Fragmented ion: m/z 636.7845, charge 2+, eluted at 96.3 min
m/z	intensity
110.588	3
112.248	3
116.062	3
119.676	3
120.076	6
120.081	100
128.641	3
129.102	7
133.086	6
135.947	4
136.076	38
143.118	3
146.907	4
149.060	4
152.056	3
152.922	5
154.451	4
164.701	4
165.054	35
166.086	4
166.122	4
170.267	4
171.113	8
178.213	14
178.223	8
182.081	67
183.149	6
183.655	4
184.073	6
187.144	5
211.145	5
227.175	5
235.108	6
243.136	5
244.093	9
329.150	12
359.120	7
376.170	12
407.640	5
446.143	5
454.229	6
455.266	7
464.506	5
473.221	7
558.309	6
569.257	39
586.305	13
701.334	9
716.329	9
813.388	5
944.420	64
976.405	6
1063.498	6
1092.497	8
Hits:
1) MPFPIDQDFY 0.99
Modified residues: none | Chemical formula: C61H81N11O17S | Theoretical neutral mass: 1271.5533 Da | Error: +0.9 ppm | Bonds covered: 6 of 9 | Neutral mass: 1271.554 Da | Stretches of unproven order: M1-F3, Q7-D8
Marked peaks: imm F at 120.081, imm Y at 136.076, y1 at 182.081, PI-CO internal at 183.149, PI internal at 211.145, DQ internal at 244.093, y2 at 329.150, DQD internal at 359.120, b3 at 376.170, PIDQ internal at 454.229, PFPI internal at 455.266, b4 at 473.221, a5 at 558.309, PIDQD internal at 569.257, b5 at 586.305, b6 at 701.334, PIDQDF internal at 716.329, b8 at 944.420

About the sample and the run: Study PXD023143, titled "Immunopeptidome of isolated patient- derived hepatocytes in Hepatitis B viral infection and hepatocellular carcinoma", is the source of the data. The sample was obtained from Homo sapiens. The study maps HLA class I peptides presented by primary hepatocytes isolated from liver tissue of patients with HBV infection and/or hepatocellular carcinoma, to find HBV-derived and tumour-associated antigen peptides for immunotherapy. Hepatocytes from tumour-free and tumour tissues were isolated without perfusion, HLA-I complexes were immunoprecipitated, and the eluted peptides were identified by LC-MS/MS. Enzyme field: none; sample not digested. Note that the data were acquired on Orbitrap Fusion Lumos with HCD fragmentation.